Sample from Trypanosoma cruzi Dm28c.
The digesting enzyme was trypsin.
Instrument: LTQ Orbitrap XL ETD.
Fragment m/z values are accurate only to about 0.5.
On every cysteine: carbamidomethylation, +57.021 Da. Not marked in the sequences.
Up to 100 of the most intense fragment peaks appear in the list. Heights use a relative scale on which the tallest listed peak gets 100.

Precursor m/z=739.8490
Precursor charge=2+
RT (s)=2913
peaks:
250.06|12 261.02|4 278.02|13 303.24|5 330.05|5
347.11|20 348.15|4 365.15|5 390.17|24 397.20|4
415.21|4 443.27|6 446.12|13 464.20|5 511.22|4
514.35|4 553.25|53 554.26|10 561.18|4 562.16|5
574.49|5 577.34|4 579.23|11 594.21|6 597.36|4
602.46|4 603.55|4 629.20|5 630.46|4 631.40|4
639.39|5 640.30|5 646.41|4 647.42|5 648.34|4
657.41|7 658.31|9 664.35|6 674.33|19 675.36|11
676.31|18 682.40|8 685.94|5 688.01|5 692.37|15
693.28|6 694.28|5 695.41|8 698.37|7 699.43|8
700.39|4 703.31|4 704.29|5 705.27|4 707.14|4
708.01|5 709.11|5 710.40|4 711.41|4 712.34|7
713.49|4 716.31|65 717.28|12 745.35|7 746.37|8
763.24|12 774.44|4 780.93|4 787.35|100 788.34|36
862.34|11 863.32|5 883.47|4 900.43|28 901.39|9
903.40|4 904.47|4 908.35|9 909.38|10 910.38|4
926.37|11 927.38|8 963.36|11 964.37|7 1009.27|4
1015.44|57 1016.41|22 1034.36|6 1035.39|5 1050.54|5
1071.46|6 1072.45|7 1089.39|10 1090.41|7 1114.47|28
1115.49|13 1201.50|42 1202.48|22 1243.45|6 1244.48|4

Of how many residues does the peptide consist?
The peptide is 12 residues long.

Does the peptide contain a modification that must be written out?
None to report.

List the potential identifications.
1. NYSVDIAYYSQR [99%]

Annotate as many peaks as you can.
a_2+ at 250.06, b_2-NH3+ at 261.02, b_2+ at 278.02, y_2+ at 303.24, b_3-H2O+ at 347.11, b_3+ at 365.15, y_3+ at 390.17, b_4-H2O+ at 446.12, b_4+ at 464.20, y_4+ at 553.25, y_4+ M+1 at 554.26, b_5-H2O+ at 561.18, b_5-NH3+ at 562.16, b_5+ at 579.23, b_6+ at 692.37, b_6+ M+1 at 693.28, y_5-H2O+ at 698.37, y_5+ at 716.31, y_5+ M+1 at 717.28, b_7-H2O+ at 745.35, b_7-NH3+ at 746.37, b_7+ at 763.24, y_6+ at 787.35, y_6+ M+1 at 788.34, y_7-NH3+ at 883.47, y_7+ at 900.43, y_7+ M+1 at 901.39, b_8-H2O+ at 908.35, b_8-NH3+ at 909.38, b_8-NH3+ M+1 at 910.38, b_8+ at 926.37, b_8+ M+1 at 927.38, y_8+ at 1015.44, y_8+ M+1 at 1016.41, b_9-H2O+ at 1071.46, b_9-NH3+ at 1072.45, b_9+ at 1089.39, b_9+ M+1 at 1090.41, y_9+ at 1114.47, y_9+ M+1 at 1115.49, y_10+ at 1201.50, y_10+ M+1 at 1202.48

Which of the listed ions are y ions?
y2, y3, y4, y5, y6, y7, y8, y9 and y10.

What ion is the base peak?
mz=787.35; ion=y_6+; description=the last 6 residues (AYYSQR), charge 1+

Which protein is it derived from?
Ribosomal L18ae/LX protein domain (ECC02_006405, A0A7J6Y2F1), residues 139 to 150; the same sequence is also encoded elsewhere (other genes: 3).

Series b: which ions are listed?
b2, b3, b4, b5, b6, b7, b8 and b9.